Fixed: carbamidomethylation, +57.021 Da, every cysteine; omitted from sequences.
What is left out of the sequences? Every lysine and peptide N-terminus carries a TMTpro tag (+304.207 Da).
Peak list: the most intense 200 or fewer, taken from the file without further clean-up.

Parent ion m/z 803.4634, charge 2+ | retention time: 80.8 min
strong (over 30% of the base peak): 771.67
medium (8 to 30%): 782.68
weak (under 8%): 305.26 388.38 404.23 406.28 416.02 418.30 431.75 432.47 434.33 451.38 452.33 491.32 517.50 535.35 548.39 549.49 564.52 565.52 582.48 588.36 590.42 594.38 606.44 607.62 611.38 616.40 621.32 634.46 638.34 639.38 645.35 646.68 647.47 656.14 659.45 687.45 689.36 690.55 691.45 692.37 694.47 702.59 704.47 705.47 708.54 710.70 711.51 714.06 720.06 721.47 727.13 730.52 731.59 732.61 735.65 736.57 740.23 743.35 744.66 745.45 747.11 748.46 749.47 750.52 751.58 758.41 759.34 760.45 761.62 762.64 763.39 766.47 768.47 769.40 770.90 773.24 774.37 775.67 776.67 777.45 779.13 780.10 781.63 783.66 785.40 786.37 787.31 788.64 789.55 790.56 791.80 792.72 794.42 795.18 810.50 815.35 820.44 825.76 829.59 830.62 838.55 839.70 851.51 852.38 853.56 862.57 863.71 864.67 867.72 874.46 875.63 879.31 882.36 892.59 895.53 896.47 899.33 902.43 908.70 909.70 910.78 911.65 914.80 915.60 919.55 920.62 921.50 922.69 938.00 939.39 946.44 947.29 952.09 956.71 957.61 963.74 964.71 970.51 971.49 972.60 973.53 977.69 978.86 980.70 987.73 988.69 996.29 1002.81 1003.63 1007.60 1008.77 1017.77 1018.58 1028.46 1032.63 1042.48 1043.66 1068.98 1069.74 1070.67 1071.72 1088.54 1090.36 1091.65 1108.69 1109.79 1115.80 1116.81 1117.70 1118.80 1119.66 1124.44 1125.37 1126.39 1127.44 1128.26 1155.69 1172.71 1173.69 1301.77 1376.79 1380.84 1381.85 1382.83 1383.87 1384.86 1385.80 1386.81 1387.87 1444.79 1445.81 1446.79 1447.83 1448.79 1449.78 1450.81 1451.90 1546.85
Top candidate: ETVGFGM[+15.9949]LK [probable, 90%]
Chemical formula: C60[13C]14H122N12[15N]4O20S | Calculated mass: 1604.9093 Da | Precursor mass error: +1.8 ppm | Bond coverage: 5 of 8 | Organism: Rattus norvegicus | Order not shown by the fragments: G4-F5, G6-L8
Assigned peaks: y1 at 451.38, y1 isotope at 452.33, b2 at 535.35, b3 at 634.46, y4 at 768.47, y4 isotope at 769.40, b5 at 838.55, b5 isotope at 839.70, y6 at 972.60, y6 isotope at 973.53, y8 at 1172.71, y8 isotope at 1173.69

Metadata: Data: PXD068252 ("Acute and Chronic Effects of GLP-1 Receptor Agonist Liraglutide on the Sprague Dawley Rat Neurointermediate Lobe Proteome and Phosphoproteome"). Species of origin: Rattus norvegicus. Sample details: material: neurointermediate lobe of pituitary; strain: Sprague Dawley; fraction: 12. Cleavage enzyme: trypsin. The mass spectrometer used was Orbitrap Fusion Lumos, with CID as the fragmentation method. Expect fragment mass errors of up to 0.5 m/z.